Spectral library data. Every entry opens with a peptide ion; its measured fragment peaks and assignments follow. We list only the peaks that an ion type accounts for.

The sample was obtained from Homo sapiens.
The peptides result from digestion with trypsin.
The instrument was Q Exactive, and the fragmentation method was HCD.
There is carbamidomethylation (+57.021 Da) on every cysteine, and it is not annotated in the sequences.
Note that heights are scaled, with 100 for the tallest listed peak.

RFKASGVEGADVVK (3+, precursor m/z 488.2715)
-----
102.055	11 <immonium E>
120.081	23 <immonium F>
129.102	96 <y1-H2O>
130.086	49 <y1-NH3>
147.112	63 <y1>
243.152	17 <b4-H2O²⁺>
244.092	9 <int GAD>
246.181	32 <y2>
315.163	7 <int ASGV>
343.160	13 <int GVEG>
345.249	17 <y3>
373.134	13 <int EGAD>
373.718	11 <b7²⁺>
432.271	14 <b3>
438.240	9 <b8²⁺>
460.275	10 <y4>
475.312	8 <a4>
482.266	7 <prec-H2O³⁺>
503.307	18 <b4>
550.776	16 <b11-H2O²⁺>
559.781	100 <b11²⁺>
572.328	7 <b5-H2O>
588.333	56 <y6>
609.315	7 <b12²⁺>
619.366	8 <a6>
647.361	35 <b6>
699.365	20 <y7-H2O>
717.375	68 <y7>
718.434	17 <a7>
746.429	21 <b7>
816.444	8 <y8>
873.466	9 <y9>
875.473	7 <b8>
1118.556	32 <b11>
1217.617	8 <b12>
-----
Match confidence: almost certain